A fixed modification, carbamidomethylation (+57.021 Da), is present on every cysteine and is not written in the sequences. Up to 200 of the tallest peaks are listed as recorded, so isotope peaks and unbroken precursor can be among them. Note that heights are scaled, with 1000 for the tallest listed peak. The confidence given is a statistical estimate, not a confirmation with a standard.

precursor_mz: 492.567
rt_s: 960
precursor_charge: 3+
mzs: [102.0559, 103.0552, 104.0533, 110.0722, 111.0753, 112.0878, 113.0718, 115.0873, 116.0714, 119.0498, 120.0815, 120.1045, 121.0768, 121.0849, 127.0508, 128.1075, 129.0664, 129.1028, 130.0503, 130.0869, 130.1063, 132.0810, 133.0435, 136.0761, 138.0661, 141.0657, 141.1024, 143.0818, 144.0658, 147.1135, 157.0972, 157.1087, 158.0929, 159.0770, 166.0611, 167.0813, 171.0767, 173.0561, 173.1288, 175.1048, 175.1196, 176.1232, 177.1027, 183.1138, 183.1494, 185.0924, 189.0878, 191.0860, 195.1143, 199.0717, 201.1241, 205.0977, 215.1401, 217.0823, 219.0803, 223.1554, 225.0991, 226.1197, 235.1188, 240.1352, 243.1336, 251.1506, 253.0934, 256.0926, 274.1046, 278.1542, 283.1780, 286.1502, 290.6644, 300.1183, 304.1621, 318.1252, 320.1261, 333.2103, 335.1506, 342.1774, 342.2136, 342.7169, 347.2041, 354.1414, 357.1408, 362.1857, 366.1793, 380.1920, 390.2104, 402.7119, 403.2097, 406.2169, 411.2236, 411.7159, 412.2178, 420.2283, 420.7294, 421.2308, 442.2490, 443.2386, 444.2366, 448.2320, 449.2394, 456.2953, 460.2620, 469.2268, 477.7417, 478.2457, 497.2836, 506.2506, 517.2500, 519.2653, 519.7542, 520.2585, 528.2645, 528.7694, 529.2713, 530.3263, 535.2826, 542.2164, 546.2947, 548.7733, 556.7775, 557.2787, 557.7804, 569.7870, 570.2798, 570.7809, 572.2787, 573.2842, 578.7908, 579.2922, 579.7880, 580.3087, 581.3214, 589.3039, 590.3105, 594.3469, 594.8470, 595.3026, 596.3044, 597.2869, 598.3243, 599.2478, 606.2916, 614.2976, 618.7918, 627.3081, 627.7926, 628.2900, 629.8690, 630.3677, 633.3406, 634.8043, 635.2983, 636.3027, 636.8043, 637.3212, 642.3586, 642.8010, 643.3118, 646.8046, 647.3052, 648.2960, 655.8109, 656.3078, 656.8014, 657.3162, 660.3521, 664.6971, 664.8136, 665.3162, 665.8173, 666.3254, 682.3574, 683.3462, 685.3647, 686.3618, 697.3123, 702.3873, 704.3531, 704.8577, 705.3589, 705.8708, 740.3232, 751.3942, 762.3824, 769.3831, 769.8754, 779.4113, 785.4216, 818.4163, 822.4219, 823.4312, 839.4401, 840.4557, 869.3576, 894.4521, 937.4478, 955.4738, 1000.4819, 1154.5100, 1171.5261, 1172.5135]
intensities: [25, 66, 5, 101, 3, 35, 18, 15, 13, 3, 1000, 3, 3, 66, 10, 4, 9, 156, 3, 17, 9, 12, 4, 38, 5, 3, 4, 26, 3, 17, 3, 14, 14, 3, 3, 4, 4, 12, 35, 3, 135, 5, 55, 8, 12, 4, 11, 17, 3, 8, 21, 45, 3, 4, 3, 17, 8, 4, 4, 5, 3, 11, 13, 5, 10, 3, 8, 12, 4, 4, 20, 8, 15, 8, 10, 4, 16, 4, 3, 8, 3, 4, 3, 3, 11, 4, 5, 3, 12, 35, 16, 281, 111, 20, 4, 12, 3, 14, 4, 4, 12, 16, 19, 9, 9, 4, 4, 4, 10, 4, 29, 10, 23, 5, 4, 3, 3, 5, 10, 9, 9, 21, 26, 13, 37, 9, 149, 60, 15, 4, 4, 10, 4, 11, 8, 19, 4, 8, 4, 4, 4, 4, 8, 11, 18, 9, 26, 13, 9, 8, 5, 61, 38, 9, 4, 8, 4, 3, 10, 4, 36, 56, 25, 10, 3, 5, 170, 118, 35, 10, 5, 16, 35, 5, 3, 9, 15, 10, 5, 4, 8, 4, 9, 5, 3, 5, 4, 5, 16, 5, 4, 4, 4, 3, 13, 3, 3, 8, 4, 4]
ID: FGDTTDHIERER
Match confidence: secure
Monoisotopic mass: 1474.6801 Da; Intensity explained: 73%; Backbone bonds with an ion: 11 of 11; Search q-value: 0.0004; From protein: Hemopexin (hpxa, A0A1S3PQV6); Neutral mass: 1474.679 Da
Explained peaks: 102.0559: imm. E, 110.0722: imm. H, 111.0753: imm. H M+1, 112.0878: imm. R-NH3, 120.0815: imm. F, 121.0849: imm. F M+1, 157.1087: y_1-H2O, 158.0929: y_1-NH3, 173.0561: int GD, 175.1196: y_1, 176.1232: y_1 M+1, 177.1027: a_2, 189.0878: int DT-CO, 199.0717: int DT-H2O, 205.0977: b_2, 215.1401: int IE-CO, 217.0823: int DT, 223.1554: int HI-CO, 225.0991: int DH-CO, 243.1336: int IE, 251.1506: int HI, 253.0934: int DH, 256.0926: int GDT-H2O, 274.1046: int GDT, 286.1502: y_2-H2O, 304.1621: y_2, 320.1261: b_3, 354.1414: int TDH, 362.1857: int HIE-H2O, 366.1793: int DHI, 380.1920: int HIE, 411.2236: y_6-H2O^2, 411.7159: y_6-NH3^2, 412.2178: y_6-NH3^2 M+1, 420.2283: y_6^2, 420.7294: y_6^2 M+1, 421.2308: y_6^2 M+2, 442.2490: y_3-H2O, 443.2386: y_3-NH3, 460.2620: y_3, 469.2268: y_7-NH3^2, 477.7417: y_7^2, 478.2457: y_7^2 M+1, 519.2653: y_8-H2O^2, 519.7542: y_8-NH3^2, 520.2585: y_8-NH3^2 M+1, 528.2645: y_8^2, 528.7694: y_8^2 M+1, 569.7870: y_9-H2O^2, 570.2798: y_9-NH3^2, 570.7809: y_9-NH3^2 M+1, 572.2787: y_4-NH3, 573.2842: y_4-NH3 M+1, 578.7908: y_9^2, 579.2922: y_9^2 M+1, 589.3039: y_4, 590.3105: y_4 M+1, 627.7926: y_10-NH3^2, 628.2900: y_10-NH3^2 M+1, 636.3027: y_10^2, 636.8043: y_10^2 M+1, 655.8109: y_11-H2O^2, 656.3078: y_11-NH3^2, 664.8136: y_11^2, 665.3162: y_11^2 M+1, 665.8173: y_11^2 M+2, 685.3647: y_5-NH3, 686.3618: y_5-NH3 M+1, 702.3873: y_5, 822.4219: y_6-NH3, 823.4312: y_6-NH3 M+1, 839.4401: y_6, 937.4478: y_7-NH3

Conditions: This sample is of Salmo salar origin. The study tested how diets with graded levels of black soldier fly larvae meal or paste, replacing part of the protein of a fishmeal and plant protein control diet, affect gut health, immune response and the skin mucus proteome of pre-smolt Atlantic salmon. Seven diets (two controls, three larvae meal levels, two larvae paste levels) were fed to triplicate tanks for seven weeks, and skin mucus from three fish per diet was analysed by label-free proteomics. Skin mucus soluble protein (20 µg in PBS, pH 8 with ammonium bicarbonate) digested with trypsin overnight; nanoLC (Ultimate 3000) coupled to Q Exactive LC-MS/MS; MaxQuant label-free (MaxLFQ) quantification against salmon proteome. Conditions of this sample: material: skin mucus; time: 7 weeks of feeding. Protease for the digest: trypsin. Mass spectrometer Q Exactive, fragmentation HCD.